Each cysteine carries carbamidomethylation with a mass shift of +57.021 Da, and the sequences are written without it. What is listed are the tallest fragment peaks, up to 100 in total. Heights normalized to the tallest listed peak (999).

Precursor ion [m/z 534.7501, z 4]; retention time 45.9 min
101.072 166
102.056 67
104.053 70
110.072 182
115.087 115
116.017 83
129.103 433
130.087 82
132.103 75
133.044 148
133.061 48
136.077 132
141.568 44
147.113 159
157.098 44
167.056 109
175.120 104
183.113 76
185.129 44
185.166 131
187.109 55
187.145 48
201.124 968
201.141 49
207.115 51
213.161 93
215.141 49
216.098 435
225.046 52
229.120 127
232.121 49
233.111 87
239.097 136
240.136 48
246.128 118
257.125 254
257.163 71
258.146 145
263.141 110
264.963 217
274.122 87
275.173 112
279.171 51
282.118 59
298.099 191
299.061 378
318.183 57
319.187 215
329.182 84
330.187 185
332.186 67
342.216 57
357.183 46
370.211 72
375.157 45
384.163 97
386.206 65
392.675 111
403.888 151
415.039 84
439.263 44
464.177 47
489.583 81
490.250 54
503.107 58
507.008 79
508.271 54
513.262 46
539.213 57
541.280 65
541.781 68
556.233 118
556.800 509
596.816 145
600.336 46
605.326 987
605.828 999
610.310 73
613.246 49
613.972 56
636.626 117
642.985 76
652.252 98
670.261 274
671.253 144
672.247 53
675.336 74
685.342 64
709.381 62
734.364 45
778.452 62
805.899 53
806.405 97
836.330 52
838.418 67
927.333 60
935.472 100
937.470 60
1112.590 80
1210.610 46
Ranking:
#1 DLCHSGPCPPCRVPVEQK [99%]
Modified residues: only the fixed ones; Precursor mass error: +0.1 ppm; Source protein: Uncharacterized protein (Mp_1g08660, A0AAF6AN07); Protein positions: 705-722
What each peak is:
m/z 101.072: immonium Q
m/z 102.056: immonium E
m/z 110.072: immonium H
m/z 129.103: y1-H2O
m/z 130.087: y1-NH3
m/z 133.044: immonium C(cam)
m/z 147.113: y1
m/z 201.124: a2
m/z 229.120: b2
m/z 257.163: y2-H2O
m/z 258.146: y2-NH3
m/z 275.173: y2
m/z 375.157: b7-H2O(2+)
m/z 384.163: b7(2+)
m/z 386.206: y3-H2O
m/z 403.888: y10(3+)
m/z 464.177: b8(2+)
m/z 489.583: y12(3+)
m/z 508.271: y8(2+)
m/z 513.262: internal PCRV
m/z 556.800: y9(2+)
m/z 596.816: y10-NH3(2+)
m/z 600.336: y5
m/z 605.326: y10(2+)
m/z 605.828: y10(2+)+i
m/z 610.310: internal PPCRV
m/z 613.246: b5
m/z 636.626: y16(3+)
m/z 652.252: b6-H2O
m/z 670.261: b6
m/z 685.342: y11(2+)
m/z 709.381: internal PCRVPV
m/z 805.899: y14(2+)
m/z 806.405: y14(2+)+i
m/z 927.333: b8
m/z 1112.590: y9

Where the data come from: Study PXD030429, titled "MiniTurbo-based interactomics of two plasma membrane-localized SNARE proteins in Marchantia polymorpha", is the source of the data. The sample was obtained from Marchantia polymorpha. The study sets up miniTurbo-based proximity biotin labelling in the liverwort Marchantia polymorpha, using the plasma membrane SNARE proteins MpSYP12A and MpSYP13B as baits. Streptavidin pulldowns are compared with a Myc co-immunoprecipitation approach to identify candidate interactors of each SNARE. Protease for the digest: trypsin. Note that the data were acquired on Q Exactive with HCD fragmentation.